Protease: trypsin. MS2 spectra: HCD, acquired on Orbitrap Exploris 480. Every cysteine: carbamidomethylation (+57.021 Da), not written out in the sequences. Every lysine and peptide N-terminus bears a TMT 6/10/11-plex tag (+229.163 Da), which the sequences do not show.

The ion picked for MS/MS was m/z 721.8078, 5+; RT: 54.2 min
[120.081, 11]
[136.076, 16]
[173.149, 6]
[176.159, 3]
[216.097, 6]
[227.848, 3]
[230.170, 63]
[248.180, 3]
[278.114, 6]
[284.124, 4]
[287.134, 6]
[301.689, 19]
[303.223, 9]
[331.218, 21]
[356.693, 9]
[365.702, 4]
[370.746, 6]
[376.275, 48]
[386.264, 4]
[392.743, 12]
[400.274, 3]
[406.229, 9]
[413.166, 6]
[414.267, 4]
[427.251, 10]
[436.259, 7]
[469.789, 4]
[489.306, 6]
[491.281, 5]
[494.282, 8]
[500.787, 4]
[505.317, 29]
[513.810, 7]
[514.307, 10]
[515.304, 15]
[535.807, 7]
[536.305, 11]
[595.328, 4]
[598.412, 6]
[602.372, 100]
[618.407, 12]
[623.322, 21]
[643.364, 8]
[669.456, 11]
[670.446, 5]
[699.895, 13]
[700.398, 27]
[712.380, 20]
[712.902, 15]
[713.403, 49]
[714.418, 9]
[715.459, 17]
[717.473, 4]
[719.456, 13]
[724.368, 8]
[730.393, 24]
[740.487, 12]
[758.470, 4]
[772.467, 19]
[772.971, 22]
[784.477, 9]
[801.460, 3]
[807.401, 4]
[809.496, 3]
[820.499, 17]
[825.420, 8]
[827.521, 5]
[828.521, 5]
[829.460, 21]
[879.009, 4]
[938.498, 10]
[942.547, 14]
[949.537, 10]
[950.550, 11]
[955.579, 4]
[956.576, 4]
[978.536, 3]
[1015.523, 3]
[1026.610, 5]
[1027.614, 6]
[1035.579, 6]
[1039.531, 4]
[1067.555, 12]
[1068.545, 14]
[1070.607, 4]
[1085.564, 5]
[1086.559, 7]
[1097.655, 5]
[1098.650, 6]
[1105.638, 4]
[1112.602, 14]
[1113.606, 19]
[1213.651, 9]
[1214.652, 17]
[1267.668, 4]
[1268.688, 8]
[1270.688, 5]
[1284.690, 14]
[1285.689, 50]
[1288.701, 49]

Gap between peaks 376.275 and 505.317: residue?
Gap of 129.042 observed, consistent with residue mass 129.043 for glutamate (E).

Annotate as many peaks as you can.
Y immonium = 136.08, whole tag = 230.17, int PDA = 284.12, y3²⁺ = 301.69, y1 = 376.28, b2 = 400.27, int PDAE = 413.17, y2 = 505.32, b3 = 515.30, y3 = 602.37, b4 = 643.36, b5-H2O = 712.38, y4 = 715.46, b5 = 730.39, b10²⁺ = 772.47, b10²⁺ M+1 = 772.97, b6 = 829.46, b7 = 942.55, b14²⁺ = 978.54, y7 = 1105.64

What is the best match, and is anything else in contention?
AVDQSVLLMKPDAELSASSVYNLLPEK 0.99

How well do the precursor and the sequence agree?
Since the calculated m/z is 721.8081, the error works out to -0.4 ppm.